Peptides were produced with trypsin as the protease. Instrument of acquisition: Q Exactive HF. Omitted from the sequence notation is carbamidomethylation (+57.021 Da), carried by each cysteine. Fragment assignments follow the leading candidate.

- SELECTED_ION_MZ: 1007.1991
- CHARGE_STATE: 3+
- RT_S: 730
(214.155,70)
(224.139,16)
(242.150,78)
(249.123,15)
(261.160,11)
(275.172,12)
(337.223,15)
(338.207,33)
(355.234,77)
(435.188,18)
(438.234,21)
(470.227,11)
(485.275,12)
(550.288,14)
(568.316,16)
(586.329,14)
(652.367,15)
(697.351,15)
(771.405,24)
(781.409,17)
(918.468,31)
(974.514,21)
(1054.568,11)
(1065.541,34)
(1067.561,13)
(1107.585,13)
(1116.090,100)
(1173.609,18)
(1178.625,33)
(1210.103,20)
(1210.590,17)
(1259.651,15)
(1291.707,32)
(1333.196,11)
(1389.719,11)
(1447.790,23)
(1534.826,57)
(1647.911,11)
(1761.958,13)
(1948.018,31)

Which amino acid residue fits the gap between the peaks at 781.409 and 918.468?
Difference 137.059, in line with histidine (H) (residue mass 137.059).

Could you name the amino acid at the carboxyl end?
It is lysine (K).

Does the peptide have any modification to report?
None to report.

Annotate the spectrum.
{"y2 +QK": 275.172, "y3 +Y": 438.234, "y5 +TL": 652.367, "y6 +E": 781.409, "y7 +H": 918.468, "y8 +F": 1065.541, "y9 +L": 1178.625, "y10 +I": 1291.707, "y12 +GV": 1447.790, "y13 +S": 1534.826, "y14 +I": 1647.911, "y15 +N": 1761.958, "y17 +GE": 1948.018, "y17(2+)": 974.514, "y19(2+) +SV": 1067.561, "y20(2+) +P": 1116.090, "y21(2+) +D": 1173.609, "y23(2+) +TA": 1259.651, "y25(2+) +LF": 1389.719, "b2 +QL": 242.150, "b3 +L": 355.234, "y20-NH3(2+)": 1107.585, "b2-H2O": 224.139, "b3-H2O": 337.223, "b3-NH3": 338.207, "b4-NH3": 485.275, "b5-NH3": 586.329, "b7-H2O": 771.405, "a2": 214.155, "internal FT": 249.123, "internal LF": 261.160, "internal FTAD": 435.188, "internal PSVGE": 470.227}

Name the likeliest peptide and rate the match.
QLLFTADPSVGENISGVILFHETLYQK, probability 99%

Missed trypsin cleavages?
Zero missed sites.

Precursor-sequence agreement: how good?
Using the theoretical m/z of 1007.1974, one obtains an error of +1.7 ppm.